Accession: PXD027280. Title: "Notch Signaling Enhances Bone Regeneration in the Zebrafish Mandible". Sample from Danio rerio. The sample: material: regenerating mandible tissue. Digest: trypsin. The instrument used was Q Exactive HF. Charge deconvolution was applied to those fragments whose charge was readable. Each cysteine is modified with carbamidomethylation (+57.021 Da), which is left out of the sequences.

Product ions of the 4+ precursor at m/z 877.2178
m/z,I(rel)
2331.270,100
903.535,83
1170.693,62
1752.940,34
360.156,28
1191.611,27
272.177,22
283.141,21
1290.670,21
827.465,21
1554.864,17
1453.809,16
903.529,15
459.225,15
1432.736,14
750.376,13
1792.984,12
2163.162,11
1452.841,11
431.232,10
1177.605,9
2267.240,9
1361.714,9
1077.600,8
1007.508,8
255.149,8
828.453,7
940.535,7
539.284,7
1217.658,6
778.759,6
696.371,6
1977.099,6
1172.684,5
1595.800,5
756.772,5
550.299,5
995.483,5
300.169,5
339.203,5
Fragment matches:
- 1170.69: y11+
- 360.16: PFD internal
- 1191.61: b12+
- 283.14: PGQ internal
- 1290.67: b13+
- 903.53: y8+
- 459.23: PFDV internal
- 1432.74: b15+
- 750.38: b7+
- 1452.84: y14+
- 1361.71: b14+
- 1595.80: b16+
- 550.30: PGQPGI internal
- 995.48: b10+
- 339.20: IPQ internal
Top candidate: YGVGPYITSGPVVAAYPFDVPGQPGIPQIVAFTK
Posterior probability: 0.90
Lower-ranked matches: none close
Modified residues: none
Theoretical neutral mass: 3504.8333 Da
Intensity explained: 37%
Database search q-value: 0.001
Protein: Titin isoform X1 (ttn.2, A0AC58GHF7)
Residues: 19938-19971
Species: Danio rerio